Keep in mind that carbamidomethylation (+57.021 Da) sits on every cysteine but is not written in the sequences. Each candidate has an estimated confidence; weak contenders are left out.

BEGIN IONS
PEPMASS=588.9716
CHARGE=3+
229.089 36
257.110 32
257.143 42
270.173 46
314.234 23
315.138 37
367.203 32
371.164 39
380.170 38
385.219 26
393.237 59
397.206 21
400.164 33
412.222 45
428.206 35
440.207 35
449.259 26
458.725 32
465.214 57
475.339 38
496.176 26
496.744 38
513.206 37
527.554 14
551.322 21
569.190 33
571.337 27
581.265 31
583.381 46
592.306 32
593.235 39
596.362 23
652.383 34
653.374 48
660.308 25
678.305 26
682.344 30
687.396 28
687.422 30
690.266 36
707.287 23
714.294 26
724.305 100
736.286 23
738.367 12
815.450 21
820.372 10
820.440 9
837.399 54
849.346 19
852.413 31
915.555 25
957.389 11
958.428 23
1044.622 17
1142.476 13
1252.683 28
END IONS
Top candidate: NPWDPNILYGPLHTK, probability 60%
Precursor neutral mass: 1763.893 Da
Annotation: 385.219 y3, 652.383 y6, 815.450 y7, 1252.683 y11, 513.206 b4, 724.305 b6, 837.399 b7, 367.203 y3-H2O, 380.170 b3-H2O, 496.176 b4-NH3, 593.235 b5-NH3, 707.287 b6-NH3, 820.372 b7-NH3

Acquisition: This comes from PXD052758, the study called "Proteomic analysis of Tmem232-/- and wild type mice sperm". Sampled organism(s): Mus musculus. Conditions of this sample: material: sperm from caudal epididymis; time: 8 weeks old; multiplexed genotypes: Tmem232 knockout and wild type. The enzyme used for digestion was trypsin. Spectra from timsTOF Pro. These are deconvoluted peaks, so an ion of higher charge, the precursor included, can appear at its 1+ m/z.